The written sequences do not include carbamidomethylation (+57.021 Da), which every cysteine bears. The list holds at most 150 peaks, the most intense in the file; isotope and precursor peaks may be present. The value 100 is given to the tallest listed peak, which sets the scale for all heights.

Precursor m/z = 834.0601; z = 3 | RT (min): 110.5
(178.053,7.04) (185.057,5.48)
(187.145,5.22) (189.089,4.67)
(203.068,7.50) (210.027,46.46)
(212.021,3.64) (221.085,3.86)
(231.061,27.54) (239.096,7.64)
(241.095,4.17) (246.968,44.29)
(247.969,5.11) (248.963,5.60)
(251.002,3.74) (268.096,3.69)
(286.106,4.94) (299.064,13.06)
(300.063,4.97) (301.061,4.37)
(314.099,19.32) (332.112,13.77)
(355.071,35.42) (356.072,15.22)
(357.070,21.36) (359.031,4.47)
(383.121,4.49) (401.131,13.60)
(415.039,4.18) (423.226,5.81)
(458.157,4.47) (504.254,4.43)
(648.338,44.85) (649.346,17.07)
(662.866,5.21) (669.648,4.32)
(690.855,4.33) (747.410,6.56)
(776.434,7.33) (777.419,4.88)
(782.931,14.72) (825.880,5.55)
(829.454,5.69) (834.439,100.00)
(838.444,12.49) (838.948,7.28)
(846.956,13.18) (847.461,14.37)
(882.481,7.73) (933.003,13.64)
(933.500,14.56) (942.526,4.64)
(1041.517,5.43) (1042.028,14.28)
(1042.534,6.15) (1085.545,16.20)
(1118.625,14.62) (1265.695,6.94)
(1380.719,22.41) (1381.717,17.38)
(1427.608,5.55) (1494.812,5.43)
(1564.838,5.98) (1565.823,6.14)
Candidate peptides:
1. DDTSGCTAQAIDFTQLKPQFEK [99%]
Elemental formula: C107H166N28O39S | Calculated monoisotopic mass: 2499.1588 Da | Precursor mass error: -0.1 ppm | Intensity explained: 44% | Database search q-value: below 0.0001 | Neutral mass: 2499.158 Da | Stretches of unproven order: G5-C6, T14-L16, P18-Q19, F20-K22
Assignments: 189.089 int TS | 203.068 a2 | 231.061 b2 | 314.099 b3-H2O | 332.112 b3 | 401.131 b4-H2O | 423.226 y3 | 458.157 b5-H2O | 648.338 y5 | 649.346 y5+i | 690.855 y11(2+) | 747.410 y12(2+) | 776.434 y6 | 782.931 y13(2+) | 838.444 y14-NH3(2+) | 838.948 y14-NH3(2+)+i | 846.956 y14(2+) | 847.461 y14(2+)+i | 882.481 y15(2+) | 933.003 y16(2+) | 933.500 y16(2+)+i | 1041.517 y18(2+) | 1118.625 y9 | 1265.695 y10 | 1380.719 y11 | 1381.717 y11+i | 1564.838 y13

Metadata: Proteins were cut into peptides with trypsin. The peptides were measured on Q Exactive.